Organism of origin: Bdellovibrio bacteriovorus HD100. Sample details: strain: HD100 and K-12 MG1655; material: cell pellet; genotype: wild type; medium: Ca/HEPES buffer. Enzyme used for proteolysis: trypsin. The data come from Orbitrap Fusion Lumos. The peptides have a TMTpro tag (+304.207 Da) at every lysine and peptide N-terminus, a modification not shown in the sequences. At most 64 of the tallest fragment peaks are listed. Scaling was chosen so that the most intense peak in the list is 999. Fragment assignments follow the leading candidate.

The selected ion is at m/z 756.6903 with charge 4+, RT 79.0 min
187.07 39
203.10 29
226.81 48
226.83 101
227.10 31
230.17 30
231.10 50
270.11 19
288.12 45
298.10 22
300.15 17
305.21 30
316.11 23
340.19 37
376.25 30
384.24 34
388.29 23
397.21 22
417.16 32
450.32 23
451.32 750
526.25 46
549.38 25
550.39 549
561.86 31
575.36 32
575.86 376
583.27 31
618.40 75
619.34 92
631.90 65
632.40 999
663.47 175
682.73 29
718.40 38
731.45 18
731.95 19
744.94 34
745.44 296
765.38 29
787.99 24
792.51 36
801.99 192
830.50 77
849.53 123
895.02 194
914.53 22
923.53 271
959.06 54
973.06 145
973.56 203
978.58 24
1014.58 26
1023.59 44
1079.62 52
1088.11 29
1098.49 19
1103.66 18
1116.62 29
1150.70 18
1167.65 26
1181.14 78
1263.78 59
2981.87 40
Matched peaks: 451.32 [y1 +K]; 550.39 [y2 +V]; 663.47 [y3 +L]; 792.51 [y4 +E]; 849.53 [y5 +G]; 978.58 [y6 +E]; 1079.62 [y7 +T]; 376.25 [b1 +A]; 619.34 [b3 +QD]; 718.40 [b4 +V]; 1150.70 [b5 +K]; 575.86 [b5(2+)]; 1263.78 [b6 +L]; 632.40 [b6(2+)]; 745.44 [b8(2+) +PE]; 801.99 [b9(2+) +L]; 830.50 [b10(2+) +G]; 895.02 [b11(2+) +E]; 923.53 [b12(2+) +G]; 973.06 [b13(2+) +V]; 1023.59 [b14(2+) +T]; 1088.11 [b15(2+) +E]; 1116.62 [b16(2+) +G]; 1181.14 [b17(2+) +E]; 914.53 [b12-H2O(2+)]; 1014.58 [b14-H2O(2+)]; 187.07 [int(GE)]; 203.10 [int(TE-CO)]; 227.10 [int(PE)]; 231.10 [int(TE)]; 270.11 [int(TEG-H2O)]; 288.12 [int(TEG)]; 298.10 [int(EGE-H2O)]; 300.15 [int(ELG)]; 316.11 [int(EGE)]; 340.19 [int(LPE)]; 397.21 [int(PELG)]; 417.16 [int(TEGE)]; 526.25 [int(PELGE)]; 583.27 [int(PELGEG)]; 305.21 [tag ion]; 973.56 [b13(2+) isotope]
Match: AQDVKLPELGEGVTEGELVK (99%)
Mods: only the fixed ones | Monoisotopic mass: 3022.7372 Da | Intensity explained: 87% | Backbone bonds with an ion: 17 of 19 | Protein: Dihydrolipoamide acetyltransferase component of pyruvate dehydrogenase complex (pdhC, Q6MPR6) | Measured neutral mass: 3022.732 Da